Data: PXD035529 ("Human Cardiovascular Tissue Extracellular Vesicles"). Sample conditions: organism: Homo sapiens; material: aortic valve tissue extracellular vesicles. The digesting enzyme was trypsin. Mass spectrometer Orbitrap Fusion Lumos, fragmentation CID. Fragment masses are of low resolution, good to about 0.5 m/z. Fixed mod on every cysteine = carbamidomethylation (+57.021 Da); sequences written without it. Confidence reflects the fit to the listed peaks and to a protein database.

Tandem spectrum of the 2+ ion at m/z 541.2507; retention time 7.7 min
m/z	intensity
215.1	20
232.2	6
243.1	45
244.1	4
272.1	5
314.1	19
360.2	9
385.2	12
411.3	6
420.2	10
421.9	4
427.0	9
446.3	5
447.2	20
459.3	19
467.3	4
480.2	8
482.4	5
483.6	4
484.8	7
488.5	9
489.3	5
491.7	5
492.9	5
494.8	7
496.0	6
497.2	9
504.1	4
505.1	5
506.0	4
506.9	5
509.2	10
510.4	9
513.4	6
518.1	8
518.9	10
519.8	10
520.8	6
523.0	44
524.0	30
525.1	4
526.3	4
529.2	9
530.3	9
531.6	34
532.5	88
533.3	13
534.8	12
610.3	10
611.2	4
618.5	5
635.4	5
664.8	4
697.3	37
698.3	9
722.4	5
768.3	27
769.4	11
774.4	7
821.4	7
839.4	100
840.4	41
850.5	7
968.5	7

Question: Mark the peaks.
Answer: 232.2 -> y2 | 360.2 -> y4 | 447.2 -> y5 | 839.4 -> y9 | 420.2 -> y9++ | 968.5 -> y10 | 484.8 -> y10++ | 243.1 -> b2 | 488.5 -> b5 | 635.4 -> b6 | 722.4 -> b7 | 850.5 -> b9 | 821.4 -> y9-H2O | 215.1 -> a2 or y2-NH3 | 532.5 -> precursor-H2O++ | 840.4 -> y9 isotope

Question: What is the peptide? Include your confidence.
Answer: {"IESASM(+15.99)SGAGR": "very likely", "IEASSM(+15.99)SGAGR": "long shot"}
Two adjacent residues could be the other way round.

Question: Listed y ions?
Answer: y2, y4, y5, y9 and y10.

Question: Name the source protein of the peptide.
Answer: Low-density lipoprotein receptor-related protein 1B (LRP1B, Q9NZR2, Homo sapiens), residues 1404 to 1414.